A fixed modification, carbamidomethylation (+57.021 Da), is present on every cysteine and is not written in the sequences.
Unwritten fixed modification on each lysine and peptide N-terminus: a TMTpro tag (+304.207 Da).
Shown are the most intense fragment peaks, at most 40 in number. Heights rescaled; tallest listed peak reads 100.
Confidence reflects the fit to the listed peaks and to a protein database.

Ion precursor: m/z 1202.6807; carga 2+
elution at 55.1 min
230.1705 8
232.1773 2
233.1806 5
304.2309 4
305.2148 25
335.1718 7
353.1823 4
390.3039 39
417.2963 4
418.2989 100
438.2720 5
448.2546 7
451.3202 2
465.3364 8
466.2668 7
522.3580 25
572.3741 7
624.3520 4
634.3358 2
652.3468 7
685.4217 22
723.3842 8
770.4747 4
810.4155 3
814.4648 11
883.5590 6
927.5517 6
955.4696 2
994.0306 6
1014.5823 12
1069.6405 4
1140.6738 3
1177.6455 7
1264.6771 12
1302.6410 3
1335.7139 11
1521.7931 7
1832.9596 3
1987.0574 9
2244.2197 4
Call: unidentified

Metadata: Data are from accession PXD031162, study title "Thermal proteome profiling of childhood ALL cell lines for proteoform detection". Species: Homo sapiens. Sample conditions: material: cells; health: childhood B cell precursor acute lymphoblastic leukemia; extract: soluble protein after heat treatment; fraction: 56. Digestion enzyme: trypsin. These are HCD spectra acquired on Q Exactive HF.